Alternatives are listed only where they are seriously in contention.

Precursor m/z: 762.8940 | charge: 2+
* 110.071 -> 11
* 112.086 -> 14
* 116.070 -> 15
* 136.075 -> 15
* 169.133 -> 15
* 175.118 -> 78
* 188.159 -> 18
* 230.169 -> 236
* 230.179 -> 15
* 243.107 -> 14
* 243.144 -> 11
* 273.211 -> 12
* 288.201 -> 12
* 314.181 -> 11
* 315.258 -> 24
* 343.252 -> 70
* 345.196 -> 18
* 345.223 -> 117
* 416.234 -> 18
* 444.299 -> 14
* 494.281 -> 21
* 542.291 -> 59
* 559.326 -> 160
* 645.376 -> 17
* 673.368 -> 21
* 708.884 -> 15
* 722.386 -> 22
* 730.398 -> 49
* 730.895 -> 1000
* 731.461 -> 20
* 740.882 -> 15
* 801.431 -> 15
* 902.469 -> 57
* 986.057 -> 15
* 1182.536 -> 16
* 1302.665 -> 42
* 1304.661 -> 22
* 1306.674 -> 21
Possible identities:
  [+229.1629]-LTDNQTSTM[+15.9949]IR - 99%
Molecular formula: C59[13C]4H110N17[15N]O23S
Monoisotopic mass: 1523.7816 Da
Backbone bonds with an ion: 8 of 10
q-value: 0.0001
Precursor neutral mass: 1523.773 Da
Residues whose order the peaks leave open: S7-M9
Fragment assignments: precursor-CH4SO²⁺ 730.895, tag ion 230.169, b3 559.326, y1 175.118, b1 343.252, b6 902.469, a1 315.258, b4 673.368, a4 645.376, y10 1182.536, b5 801.431, b2 444.299, immonium R-NH3 112.086, y2 288.201

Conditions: Species in the dataset: Mus musculus and Rattus norvegicus. Peptides were generated by digestion with trypsin. Recorded on Q Exactive HF.